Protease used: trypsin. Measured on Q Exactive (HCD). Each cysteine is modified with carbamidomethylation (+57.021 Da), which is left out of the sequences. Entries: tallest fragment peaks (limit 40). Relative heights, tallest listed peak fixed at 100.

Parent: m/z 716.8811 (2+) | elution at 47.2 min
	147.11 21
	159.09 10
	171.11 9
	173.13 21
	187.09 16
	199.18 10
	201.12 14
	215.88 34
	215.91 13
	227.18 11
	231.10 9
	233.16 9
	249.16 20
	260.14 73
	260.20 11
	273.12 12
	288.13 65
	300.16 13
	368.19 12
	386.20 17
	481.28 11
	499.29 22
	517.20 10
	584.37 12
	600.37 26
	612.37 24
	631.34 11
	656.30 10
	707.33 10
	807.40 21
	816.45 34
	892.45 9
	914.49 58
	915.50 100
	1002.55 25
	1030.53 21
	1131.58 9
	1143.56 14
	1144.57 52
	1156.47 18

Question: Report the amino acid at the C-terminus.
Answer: Lysine [K].

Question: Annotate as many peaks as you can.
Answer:
y(1): 147.11
y(6): 600.37
y(8): 816.45
y(10): 1002.55
y(11): 1131.58
b(2): 201.12
a(2): 173.13

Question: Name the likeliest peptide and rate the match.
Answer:
#1 SLTESVSEPGVTVK (prob. 99%)

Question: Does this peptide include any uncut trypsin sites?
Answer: None.